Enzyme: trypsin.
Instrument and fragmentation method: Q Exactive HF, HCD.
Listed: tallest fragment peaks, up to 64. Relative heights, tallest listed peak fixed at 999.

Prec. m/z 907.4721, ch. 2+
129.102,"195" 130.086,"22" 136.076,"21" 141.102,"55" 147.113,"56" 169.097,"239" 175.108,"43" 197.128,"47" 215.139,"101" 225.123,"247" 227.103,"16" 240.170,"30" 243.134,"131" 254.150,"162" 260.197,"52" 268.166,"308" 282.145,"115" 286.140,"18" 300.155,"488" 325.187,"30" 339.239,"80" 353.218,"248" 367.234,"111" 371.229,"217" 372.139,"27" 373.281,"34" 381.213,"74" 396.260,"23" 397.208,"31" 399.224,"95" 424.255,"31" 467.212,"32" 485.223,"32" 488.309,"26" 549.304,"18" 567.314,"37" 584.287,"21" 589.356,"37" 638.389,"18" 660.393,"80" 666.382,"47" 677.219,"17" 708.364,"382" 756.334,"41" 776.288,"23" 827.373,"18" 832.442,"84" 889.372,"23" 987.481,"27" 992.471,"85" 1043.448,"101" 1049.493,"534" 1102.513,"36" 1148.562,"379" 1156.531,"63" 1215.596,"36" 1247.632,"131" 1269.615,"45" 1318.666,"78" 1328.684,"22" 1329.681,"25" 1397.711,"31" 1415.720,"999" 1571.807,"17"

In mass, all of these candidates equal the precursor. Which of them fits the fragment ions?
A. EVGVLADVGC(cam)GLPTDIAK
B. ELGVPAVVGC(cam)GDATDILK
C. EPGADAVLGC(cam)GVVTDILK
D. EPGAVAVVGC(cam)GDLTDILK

B.

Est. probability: 99%
Ions assigned:
y1-H2O 129.102
y1-NH3 130.086
PA-CO internal 141.102
y1 147.113
PA internal 169.097
VP internal 197.128
a2 215.139
b2-H2O 225.123
b2 243.134
GVP internal 254.150
y2 260.197
VPA internal 268.166
b3-H2O 282.145
b3 300.155
GVPA internal 325.187
LGVP internal 367.234
a4 371.229
y3 373.281
b4-H2O 381.213
b4 399.224
PAVVG internal 424.255
y4 488.309
b6-H2O 549.304
b6 567.314
PAVVGC(cam) internal 584.287
y5 589.356
a7 638.389
y6 660.393
b7 666.382
y14 2+ 708.364
y8 832.442
y9 992.471
y10 1049.493
y11 1148.562
y12 1247.632
y13 1318.666
y14-H2O 1397.711
y14 1415.720
y16 1571.807